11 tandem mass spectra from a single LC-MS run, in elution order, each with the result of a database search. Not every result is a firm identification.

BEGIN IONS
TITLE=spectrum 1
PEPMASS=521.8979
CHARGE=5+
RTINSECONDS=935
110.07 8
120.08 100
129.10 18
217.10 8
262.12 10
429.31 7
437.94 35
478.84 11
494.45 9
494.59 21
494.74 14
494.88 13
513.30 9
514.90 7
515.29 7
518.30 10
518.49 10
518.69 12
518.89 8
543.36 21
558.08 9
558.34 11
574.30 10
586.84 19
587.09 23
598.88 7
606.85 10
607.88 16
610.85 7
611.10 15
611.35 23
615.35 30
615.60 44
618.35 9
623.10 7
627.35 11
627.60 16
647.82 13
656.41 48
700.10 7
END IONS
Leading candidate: FNDMKVRKSSTPEEVKKRKKAV - good
Monoisotopic mass: 2604.4534 Da
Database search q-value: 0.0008
Protein match: Cofilin-1 (CFL1, P23528)
Residues: 15-36
Residues whose order the peaks leave open: F1-N2, D3-M4, K5-T11, K16-V22
Annotation: 429.31 = y7^2 | 478.84 = y8^2 | 543.36 = y9^2 | 607.88 = y10^2 | 656.41 = y11^2 | 437.94 = y11^3 | 700.10 = y18^3 | 262.12 = b2 | 598.88 = y10-H2O^2 | 518.30 = prec-H2O^5 | 518.49 = prec-NH3^5 | 120.08 = F immonium | 518.69 = prec-NH3^5+i

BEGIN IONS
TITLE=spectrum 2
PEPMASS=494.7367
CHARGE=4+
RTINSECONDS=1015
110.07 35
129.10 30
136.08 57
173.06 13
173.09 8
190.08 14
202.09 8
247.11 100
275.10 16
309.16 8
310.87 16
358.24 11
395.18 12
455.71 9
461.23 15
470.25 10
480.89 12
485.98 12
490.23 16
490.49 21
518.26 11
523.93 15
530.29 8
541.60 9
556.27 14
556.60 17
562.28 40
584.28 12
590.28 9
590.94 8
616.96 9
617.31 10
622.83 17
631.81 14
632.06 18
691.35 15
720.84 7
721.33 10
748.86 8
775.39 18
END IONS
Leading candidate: QYDSTHGKFHGTVKAENG - good
Monoisotopic mass: 1974.9184 Da
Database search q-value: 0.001
Protein match: Glyceraldehyde-3-phosphate dehydrogenase (GAPDH, P04406)
Residues: 48-65
Residues whose order the peaks leave open: Q1-Y2, S4-T5, G7-H10, G11-T12, K14-E16, N17-G18
Annotation: 190.08 = y2 | 518.26 = y5 | 617.31 = y6 | 775.39 = y8 | 622.83 = y12^2 | 691.35 = y13^2 | 461.23 = y13^3 | 523.93 = y15^3 | 562.28 = y16^3 | 173.06 = y2-NH3 | 275.10 = b2-NH3 | 720.84 = b13-H2O^2 | 721.33 = b13-NH3^2 | 490.23 = prec-H2O^4 | 490.49 = prec-NH3^4 | 110.07 = H immonium | 136.08 = Y immonium

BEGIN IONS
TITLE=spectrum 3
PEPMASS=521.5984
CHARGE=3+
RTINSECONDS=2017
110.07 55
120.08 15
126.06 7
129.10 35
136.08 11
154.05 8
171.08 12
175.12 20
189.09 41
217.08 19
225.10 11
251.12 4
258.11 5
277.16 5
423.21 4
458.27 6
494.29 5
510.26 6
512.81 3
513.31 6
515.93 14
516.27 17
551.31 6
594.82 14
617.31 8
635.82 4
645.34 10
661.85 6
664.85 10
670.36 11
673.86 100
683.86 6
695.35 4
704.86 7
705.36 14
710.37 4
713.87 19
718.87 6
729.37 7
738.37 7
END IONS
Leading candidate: SEGTSADREIQRTL - good
Monoisotopic mass: 1561.7696 Da
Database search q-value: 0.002
Protein match: 26S proteasome regulatory subunit 10B (PSMC6, P62333)
Residues: 244-257
Residues whose order the peaks leave open: A6-D7, R8-L14
Annotation: 458.27 = y7^2 | 551.31 = y9^2 | 594.82 = y10^2 | 645.34 = y11^2 | 673.86 = y12^2 | 738.37 = y13^2 | 217.08 = b2 | 664.85 = y12-H2O^2 | 729.37 = y13-H2O^2 | 189.09 = a2

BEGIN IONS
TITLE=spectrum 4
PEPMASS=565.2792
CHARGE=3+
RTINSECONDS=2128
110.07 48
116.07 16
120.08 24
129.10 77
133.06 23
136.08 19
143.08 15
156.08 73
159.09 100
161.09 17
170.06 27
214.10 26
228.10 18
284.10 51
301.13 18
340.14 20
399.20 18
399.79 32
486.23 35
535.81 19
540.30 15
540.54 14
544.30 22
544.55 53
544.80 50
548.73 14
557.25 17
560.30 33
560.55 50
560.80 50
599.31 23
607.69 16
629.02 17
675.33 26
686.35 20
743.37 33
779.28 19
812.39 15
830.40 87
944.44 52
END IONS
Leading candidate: STGVFTTM[+15.9949]EKAGAHLQ - tentative
Annotation: 675.33 = y12^2 | 228.10 = b3-H2O | 161.09 = a2 | 110.07 = H immonium | 120.08 = F immonium

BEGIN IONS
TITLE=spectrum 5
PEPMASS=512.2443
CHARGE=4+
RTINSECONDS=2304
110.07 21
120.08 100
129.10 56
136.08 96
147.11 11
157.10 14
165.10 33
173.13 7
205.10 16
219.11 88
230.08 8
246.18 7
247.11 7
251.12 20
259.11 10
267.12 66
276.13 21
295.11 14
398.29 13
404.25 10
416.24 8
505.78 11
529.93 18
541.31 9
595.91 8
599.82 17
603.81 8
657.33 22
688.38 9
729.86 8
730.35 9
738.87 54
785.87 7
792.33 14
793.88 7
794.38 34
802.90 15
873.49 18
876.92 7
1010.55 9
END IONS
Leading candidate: YMFQYDSTHGKFHGTVK - firm
Monoisotopic mass: 2044.9465 Da
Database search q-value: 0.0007
Protein match: Glyceraldehyde-3-phosphate dehydrogenase (GAPDH, P04406)
Residues: 45-61
Residues whose order the peaks leave open: Y1-M2, S7-T8, G10-K11, G14-T15
Annotation: 147.11 = y1 | 246.18 = y2 | 404.25 = y4 | 541.31 = y5 | 688.38 = y6 | 873.49 = y8 | 1010.55 = y9 | 505.78 = y9^2 | 599.82 = y11^2 | 657.33 = y12^2 | 738.87 = y13^2 | 802.90 = y14^2 | 295.11 = b2 | 129.10 = y1-H2O | 729.86 = y13-H2O^2 | 730.35 = y13-NH3^2 | 793.88 = y14-H2O^2 | 794.38 = y14-NH3^2 | 267.12 = a2 | 276.13 = internal FQ | 110.07 = H immonium | 120.08 = F immonium | 136.08 = Y immonium

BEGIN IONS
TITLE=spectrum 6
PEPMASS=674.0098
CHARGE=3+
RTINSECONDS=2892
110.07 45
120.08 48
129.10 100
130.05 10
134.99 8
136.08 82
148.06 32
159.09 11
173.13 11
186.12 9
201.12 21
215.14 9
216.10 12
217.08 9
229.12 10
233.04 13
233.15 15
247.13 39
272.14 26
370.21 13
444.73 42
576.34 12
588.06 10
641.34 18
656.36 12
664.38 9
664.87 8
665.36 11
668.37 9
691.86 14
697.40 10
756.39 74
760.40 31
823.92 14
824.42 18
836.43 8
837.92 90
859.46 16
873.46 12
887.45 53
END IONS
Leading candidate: RDPSKIKWGDAGAEYVVE - good
Monoisotopic mass: 2019.0062 Da
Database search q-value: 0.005
Protein match: Glyceraldehyde-3-phosphate dehydrogenase (GAPDH, P04406)
Residues: 80-97
Residues whose order the peaks leave open: R1-D2, P3-I6, K7-A13
Annotation: 148.06 = y1 | 247.13 = y2 | 272.14 = b2 | 697.40 = b6 | 691.86 = b13^2 | 756.39 = b14^2 | 837.92 = b15^2 | 887.45 = b16^2 | 130.05 = y1-H2O | 229.12 = y2-H2O | 136.08 = Y immonium | 159.09 = W immonium

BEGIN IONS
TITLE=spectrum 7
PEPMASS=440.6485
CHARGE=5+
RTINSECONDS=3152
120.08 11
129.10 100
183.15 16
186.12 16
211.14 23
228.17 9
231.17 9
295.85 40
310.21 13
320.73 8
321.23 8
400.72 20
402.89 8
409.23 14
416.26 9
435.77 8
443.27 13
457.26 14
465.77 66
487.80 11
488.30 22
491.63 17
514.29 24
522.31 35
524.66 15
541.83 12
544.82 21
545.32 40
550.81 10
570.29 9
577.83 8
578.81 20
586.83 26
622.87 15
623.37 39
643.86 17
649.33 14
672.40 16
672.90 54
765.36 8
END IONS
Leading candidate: RRTKEEINELNRMIQRL - good
Monoisotopic mass: 2198.2066 Da
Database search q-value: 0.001
Residues whose order the peaks leave open: R1-E6, N11-I14, Q15-L17
Annotation: 416.26 = y3 | 465.77 = y7^2 | 522.31 = y8^2 | 586.83 = y9^2 | 643.86 = y10^2 | 400.72 = b6^2 | 457.26 = b7^2 | 514.29 = b8^2 | 578.81 = b9^2 | 577.83 = y9-H2O^2 | 570.29 = b9-NH3^2

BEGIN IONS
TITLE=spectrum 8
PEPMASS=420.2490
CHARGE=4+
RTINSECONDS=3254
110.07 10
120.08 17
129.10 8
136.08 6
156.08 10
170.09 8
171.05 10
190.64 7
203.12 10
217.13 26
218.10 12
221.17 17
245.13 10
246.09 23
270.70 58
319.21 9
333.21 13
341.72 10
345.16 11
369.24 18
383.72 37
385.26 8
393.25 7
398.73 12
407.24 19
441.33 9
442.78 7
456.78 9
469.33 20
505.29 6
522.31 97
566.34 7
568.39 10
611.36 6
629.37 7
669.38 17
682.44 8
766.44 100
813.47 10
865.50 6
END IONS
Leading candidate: RKLAVNMVPFPRLH - firm
Monoisotopic mass: 1676.9661 Da
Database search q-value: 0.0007
Residues whose order the peaks leave open: R1-A4, P11-L13
Annotation: 156.08 = y1 | 522.31 = y4 | 669.38 = y5 | 766.44 = y6 | 383.72 = y6^2 | 865.50 = y7 | 469.33 = b4 | 568.39 = b5 | 682.44 = b6 | 341.72 = b6^2 | 813.47 = b7 | 407.24 = b7^2 | 456.78 = b8^2 | 505.29 = y4-NH3 | 190.64 = b3-H2O^2 | 333.21 = b6-NH3^2 | 398.73 = b7-NH3^2 | 441.33 = a4 | 217.13 = internal PF-CO | 218.10 = internal NM-CO | 245.13 = internal PF | 246.09 = internal NM | 345.16 = internal VNM | 611.36 = internal PFPRL | 110.07 = H immonium | 120.08 = F immonium

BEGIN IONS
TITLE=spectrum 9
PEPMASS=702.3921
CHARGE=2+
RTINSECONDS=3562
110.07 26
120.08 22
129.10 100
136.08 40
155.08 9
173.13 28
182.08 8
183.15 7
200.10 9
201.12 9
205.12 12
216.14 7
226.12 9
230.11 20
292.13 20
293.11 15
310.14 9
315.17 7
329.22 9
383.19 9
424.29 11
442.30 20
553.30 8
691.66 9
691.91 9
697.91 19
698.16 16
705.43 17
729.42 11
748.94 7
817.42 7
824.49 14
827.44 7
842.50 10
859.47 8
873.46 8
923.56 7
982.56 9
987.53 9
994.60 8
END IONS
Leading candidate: SGTIKEILGTAQSV - tentative
Annotation: 205.12 = y2 | 729.42 = b7 | 842.50 = b8 | 315.17 = y3-H2O | 824.49 = b8-H2O | 982.56 = b10-H2O

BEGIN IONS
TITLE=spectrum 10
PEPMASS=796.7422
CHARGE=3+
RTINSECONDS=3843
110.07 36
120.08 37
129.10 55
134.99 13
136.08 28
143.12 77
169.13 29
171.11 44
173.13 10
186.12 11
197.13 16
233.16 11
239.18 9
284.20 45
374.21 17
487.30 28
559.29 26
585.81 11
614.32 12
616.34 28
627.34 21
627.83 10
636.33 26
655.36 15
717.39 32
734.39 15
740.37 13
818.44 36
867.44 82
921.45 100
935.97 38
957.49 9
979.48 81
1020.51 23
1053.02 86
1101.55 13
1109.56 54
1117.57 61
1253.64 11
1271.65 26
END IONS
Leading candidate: GILFSHPRDFTPVCTTELGRAA - firm
Monoisotopic mass: 2387.2056 Da
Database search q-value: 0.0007
Protein match: Peroxiredoxin-6 (PRDX6, P30041)
Residues: 34-55
Residues whose order the peaks leave open: G1-I2, P7-F10, G19-A22
Annotation: 374.21 = y4 | 487.30 = y5 | 616.34 = y6 | 717.39 = y7 | 818.44 = y8 | 921.45 = y9 | 1020.51 = y10 | 1117.57 = y11 | 559.29 = y11^2 | 867.44 = y16^2 | 935.97 = y17^2 | 979.48 = y18^2 | 1053.02 = y19^2 | 1109.56 = y20^2 | 171.11 = b2 | 284.20 = b3 | 655.36 = b6 | 585.81 = b10^2 | 1271.65 = b11 | 636.33 = b11^2 | 734.39 = b13^2 | 1253.64 = b11-H2O | 143.12 = a2 | 110.07 = H immonium | 120.08 = F immonium

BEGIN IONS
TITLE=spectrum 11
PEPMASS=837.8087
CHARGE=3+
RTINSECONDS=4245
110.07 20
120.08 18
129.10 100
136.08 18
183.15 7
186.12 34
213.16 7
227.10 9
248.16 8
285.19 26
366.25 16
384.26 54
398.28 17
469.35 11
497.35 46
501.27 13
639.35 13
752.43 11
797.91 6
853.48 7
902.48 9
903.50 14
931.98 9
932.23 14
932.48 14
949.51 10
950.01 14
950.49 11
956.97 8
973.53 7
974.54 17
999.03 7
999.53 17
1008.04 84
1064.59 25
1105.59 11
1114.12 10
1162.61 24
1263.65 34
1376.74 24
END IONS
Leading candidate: VGKVIPELNGKLTGMAFRVPTANV - good
Monoisotopic mass: 2510.4043 Da
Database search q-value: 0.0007
Protein match: Glyceraldehyde-3-phosphate dehydrogenase (GAPDH, P04406)
Residues: 217-240
Residues whose order the peaks leave open: V1-K3, P6-K11, F17-V19, P20-V24
Annotation: 501.27 = y5 | 903.50 = y8 | 974.54 = y9 | 1105.59 = y10 | 1162.61 = y11 | 1263.65 = y12 | 1376.74 = y13 | 1008.04 = y19^2 | 1064.59 = y20^2 | 1114.12 = y21^2 | 285.19 = b3 | 384.26 = b4 | 497.35 = b5 | 999.03 = y19-H2O^2 | 999.53 = y19-NH3^2 | 366.25 = b4-H2O | 129.10 = a2 | 469.35 = a5 | 186.12 = internal GK | 213.16 = internal VI | 227.10 = internal PE | 398.28 = internal GKVI | 639.35 = internal PELNGK | 120.08 = F immonium

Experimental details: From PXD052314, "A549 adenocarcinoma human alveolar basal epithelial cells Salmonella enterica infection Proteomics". The study's record names Escherichia coli and Homo sapiens. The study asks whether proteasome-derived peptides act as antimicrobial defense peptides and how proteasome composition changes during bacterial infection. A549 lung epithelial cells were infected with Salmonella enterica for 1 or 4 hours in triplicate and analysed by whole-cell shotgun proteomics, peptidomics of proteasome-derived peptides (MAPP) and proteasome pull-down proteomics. Conditions of this sample: strain: A549; material: cells. Protease digestion: not performed. The fragmentation method was HCD, and the measurements were made on Orbitrap Exploris 480.